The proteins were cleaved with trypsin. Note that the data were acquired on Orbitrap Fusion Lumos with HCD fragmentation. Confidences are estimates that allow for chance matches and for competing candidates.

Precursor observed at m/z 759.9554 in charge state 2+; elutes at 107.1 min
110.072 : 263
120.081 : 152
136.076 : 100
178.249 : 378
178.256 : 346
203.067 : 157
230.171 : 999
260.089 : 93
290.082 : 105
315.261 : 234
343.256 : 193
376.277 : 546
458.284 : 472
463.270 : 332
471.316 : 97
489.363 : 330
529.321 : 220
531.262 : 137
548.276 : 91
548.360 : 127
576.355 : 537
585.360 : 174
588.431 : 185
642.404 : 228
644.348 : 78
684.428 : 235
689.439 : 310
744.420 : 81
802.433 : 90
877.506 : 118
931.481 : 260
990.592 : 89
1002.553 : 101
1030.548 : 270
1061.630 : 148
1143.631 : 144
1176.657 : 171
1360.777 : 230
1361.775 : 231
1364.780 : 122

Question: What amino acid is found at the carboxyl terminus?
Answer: It is lysine (K).

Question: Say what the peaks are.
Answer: 376.277 (y1 +K(+229.16)); 489.363 (y2 +L); 588.431 (y3 +V); 877.506 (y5 +C(+57.02)E); 990.592 (y6 +L); 1061.630 (y7 +A); 1176.657 (y8 +D); 343.256 (b1 +(+229.16)-I); 458.284 (b2 +D); 529.321 (b3 +A); 642.404 (b4 +L); 802.433 (b5 +C(+57.02)); 931.481 (b6 +E); 1030.548 (b7 +V); 1143.631 (b8 +L); 315.261 (a1); 1002.553 (a7); 290.082 (internal-C(+57.02)E); 230.171 (cleaved tag)

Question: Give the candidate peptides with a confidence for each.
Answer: (+229.16)-IDALC(+57.02)EVLK(+229.16) (99%)

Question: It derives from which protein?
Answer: Acetolactate synthase small subunit (Dhaf_3616, B8FQU6), residues 131 to 139.